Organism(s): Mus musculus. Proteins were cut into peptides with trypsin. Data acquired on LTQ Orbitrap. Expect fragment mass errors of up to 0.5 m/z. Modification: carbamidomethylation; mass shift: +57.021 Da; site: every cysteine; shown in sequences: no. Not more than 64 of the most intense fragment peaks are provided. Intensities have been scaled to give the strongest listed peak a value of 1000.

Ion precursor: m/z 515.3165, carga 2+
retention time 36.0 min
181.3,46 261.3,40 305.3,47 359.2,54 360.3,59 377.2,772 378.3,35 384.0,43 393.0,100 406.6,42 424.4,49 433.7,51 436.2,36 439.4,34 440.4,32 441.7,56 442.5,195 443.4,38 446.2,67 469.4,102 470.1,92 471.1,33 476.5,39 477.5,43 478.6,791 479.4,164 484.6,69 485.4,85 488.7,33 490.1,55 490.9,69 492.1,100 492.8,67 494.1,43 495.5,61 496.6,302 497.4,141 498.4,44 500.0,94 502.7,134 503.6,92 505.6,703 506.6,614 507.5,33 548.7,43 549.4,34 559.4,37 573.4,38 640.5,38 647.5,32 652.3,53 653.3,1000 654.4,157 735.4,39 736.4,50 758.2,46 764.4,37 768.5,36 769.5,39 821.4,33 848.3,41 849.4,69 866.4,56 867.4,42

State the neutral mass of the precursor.
M = (m/z − 1.00728) × 2 = 1028.618 Da.

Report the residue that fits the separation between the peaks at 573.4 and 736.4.
Spacing 163.0 -> tyrosine (Y), residue mass 163.1.

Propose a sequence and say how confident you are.
R(+6)VDPVYIR(+6)
ID confidence: confident
Close rivals: none

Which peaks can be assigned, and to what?
653.3  y5
377.2  b3
654.4  y5 isotope
359.2  b3-H2O
736.4  b6
573.4  b5
768.5  y6
378.3  b3 isotope

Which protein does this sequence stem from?
Acetyl-CoA carboxylase 1 (Acaca, Q5SWU9), residues 2138 to 2145.

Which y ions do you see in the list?
y5 and y6.

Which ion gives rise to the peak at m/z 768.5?
The ion at m/z 768.5 is y6, corresponding to the last 6 residues (DPVYIR), charge 1+.